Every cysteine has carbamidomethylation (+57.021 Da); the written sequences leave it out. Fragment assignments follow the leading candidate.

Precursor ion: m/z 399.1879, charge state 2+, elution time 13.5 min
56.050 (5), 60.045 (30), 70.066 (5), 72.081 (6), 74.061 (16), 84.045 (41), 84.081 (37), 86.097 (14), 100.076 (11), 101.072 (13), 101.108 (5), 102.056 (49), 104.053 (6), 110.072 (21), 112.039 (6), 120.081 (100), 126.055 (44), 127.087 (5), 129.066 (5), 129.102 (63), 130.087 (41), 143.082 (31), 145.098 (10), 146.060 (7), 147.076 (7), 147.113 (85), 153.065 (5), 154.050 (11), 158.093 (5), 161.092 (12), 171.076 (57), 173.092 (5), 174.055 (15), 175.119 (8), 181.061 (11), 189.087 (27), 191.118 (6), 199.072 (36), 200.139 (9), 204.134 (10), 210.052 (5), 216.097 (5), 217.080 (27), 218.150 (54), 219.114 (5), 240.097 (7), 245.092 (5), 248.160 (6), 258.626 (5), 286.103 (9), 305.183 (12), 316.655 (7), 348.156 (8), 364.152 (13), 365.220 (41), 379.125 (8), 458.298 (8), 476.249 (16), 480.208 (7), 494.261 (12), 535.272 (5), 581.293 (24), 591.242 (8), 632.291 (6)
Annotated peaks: 147.113 is y(1) | 218.150 is y(2) | 365.220 is y(3) | 494.261 is y(4) | 581.293 is y(5) | 217.080 is b(2) | 129.102 is y(1)-H2O | 130.087 is y(1)-NH3 | 200.139 is y(2)-H2O | 476.249 is y(4)-H2O | 199.072 is b(2)-H2O | 286.103 is b(3)-H2O | 102.056 is a(1) | 189.087 is a(2) | 191.118 is int FA-CO | 219.114 is int FA | 348.156 is int EFA | 364.152 is int SEF | 60.045 is immonium S | 84.045 is immonium E-H2O | 84.081 is immonium K-NH3 | 101.108 is immonium K | 120.081 is immonium F
Candidates, best first:
* ESSEFAK	confident
Molecular formula: C34H52N8O14
Calculated monoisotopic mass: 796.3603 Da
Cleavages seen: 5 of 6
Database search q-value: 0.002
Organism: Caenorhabditis elegans

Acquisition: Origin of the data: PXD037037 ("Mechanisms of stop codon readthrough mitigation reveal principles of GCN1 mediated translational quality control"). The study's record names Caenorhabditis elegans and Homo sapiens. Protease for the digest: trypsin. Instrument: Q Exactive HF; fragmentation: HCD.